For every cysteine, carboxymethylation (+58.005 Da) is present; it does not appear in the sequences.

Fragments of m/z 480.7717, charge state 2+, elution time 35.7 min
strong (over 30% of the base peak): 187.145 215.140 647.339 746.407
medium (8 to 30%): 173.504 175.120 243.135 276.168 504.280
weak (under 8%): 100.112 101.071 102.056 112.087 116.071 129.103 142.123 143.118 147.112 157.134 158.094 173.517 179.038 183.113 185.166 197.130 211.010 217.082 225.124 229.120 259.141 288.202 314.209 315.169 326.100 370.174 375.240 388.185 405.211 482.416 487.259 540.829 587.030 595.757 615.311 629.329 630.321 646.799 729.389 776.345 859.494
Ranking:
- TLVE[Methyl]VETR - 0.90
Mods: methylation on E4 | Molecular formula: C41H73N11O15 | Calculated monoisotopic mass: 959.5288 Da | Precursor mass error: +0.1 ppm | Bond coverage: 7 of 7 | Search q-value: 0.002 | Taxon: Mytilus edulis | Neutral mass: 959.529 Da | Order taken from the database: none
Fragment ions: 102.056 is imm E; 112.087 is imm R-NH3; 158.094 is y1-NH3; 175.120 is y1; 187.145 is a2; 197.130 is b2-H2O; 215.140 is b2; 225.124 is internal VE[Methyl]-H2O; 229.120 is internal VE; 243.135 is internal VE[Methyl]; 259.141 is y2-NH3; 276.168 is y2; 314.209 is b3; 315.169 is y5-H2O^2+; 388.185 is y3-NH3; 405.211 is y3; 504.280 is y4; 629.329 is y5-H2O; 647.339 is y5; 746.407 is y6; 859.494 is y7

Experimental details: The sample was taken from Mytilus edulis. Digested with trypsin. Data were collected on Orbitrap Fusion.